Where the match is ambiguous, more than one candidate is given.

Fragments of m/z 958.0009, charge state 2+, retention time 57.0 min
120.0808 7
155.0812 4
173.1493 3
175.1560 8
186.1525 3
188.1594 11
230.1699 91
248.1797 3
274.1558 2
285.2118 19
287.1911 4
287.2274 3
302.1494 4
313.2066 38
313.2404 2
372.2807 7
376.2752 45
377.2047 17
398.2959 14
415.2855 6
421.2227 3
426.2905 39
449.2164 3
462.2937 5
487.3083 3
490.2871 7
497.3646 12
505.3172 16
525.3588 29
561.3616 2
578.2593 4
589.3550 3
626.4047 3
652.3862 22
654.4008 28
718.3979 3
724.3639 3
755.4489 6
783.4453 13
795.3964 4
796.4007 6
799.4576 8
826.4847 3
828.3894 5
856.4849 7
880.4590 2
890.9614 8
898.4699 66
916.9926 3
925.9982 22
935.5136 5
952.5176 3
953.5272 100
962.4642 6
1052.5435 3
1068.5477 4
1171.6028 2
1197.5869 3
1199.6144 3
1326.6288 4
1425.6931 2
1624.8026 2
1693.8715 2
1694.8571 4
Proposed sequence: [+229.1629]-M[+15.9949]LVEEDPGFFEK[+229.1629] (0.99)
Modifications: a TMT 6/10/11-plex tag on the N-terminus, oxidation on M1 and a TMT 6/10/11-plex tag on K12; Chemical formula: C82[13C]8H137N15[15N]2O26S; Calculated monoisotopic mass: 1913.9850 Da; Intensity explained: 74%; Precursor neutral mass: 1913.987 Da; Stretches of unproven order: none
Peak annotations:
120.0808: F immonium
230.1699: cleaved tag
302.1494: internal PGF
376.2752: y1
377.2047: b1
426.2905: b2-CH4SO
449.2164: internal PGFF
462.2937: a2
487.3083: y2-H2O
490.2871: b2
505.3172: y2
525.3588: b3-CH4SO
561.3616: a3
578.2593: internal PGFFE
589.3550: b3
652.3862: y3
654.4008: b4-CH4SO
718.3979: b4
783.4453: b5-CH4SO
799.4576: y4
856.4849: y5
898.4699: b6-CH4SO
925.9982: prec-CH4SO 2+
935.5136: y6-H2O
953.5272: y6
962.4642: b6
1052.5435: b8-CH4SO
1068.5477: y7
1197.5869: y8
1199.6144: b9-CH4SO
1326.6288: y9
1425.6931: y10

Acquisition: Protein digestion was performed with trypsin.